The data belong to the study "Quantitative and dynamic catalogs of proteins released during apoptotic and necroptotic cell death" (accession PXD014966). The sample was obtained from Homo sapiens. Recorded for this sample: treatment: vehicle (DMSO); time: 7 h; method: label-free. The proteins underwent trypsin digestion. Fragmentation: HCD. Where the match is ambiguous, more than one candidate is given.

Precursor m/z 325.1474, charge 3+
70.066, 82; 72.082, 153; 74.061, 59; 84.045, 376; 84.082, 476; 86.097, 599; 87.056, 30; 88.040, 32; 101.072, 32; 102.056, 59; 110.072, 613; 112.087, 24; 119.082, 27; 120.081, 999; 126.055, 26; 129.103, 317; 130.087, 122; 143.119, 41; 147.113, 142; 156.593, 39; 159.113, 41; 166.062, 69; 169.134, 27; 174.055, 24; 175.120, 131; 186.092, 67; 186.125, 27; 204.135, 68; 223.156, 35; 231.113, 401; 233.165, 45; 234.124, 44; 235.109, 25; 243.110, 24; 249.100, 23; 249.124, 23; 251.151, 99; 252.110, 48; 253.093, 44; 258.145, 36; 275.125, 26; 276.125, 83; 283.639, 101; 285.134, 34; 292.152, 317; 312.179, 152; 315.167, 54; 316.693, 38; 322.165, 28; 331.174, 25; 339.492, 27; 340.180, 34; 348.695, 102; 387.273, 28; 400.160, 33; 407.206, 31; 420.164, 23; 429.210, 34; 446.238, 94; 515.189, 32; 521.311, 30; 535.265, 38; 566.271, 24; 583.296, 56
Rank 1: FHDFDHR (prob. 80%); else something else (prob. 20%)
Identified fragments: D immonium = 88.040, H immonium = 110.072, R-NH3 immonium = 112.087, F immonium = 120.081, y2^2 = 156.593, y1 = 175.120, y6^3 = 276.125, b2 = 285.134, y2 = 312.179, b3 = 400.160, HDFD internal = 515.189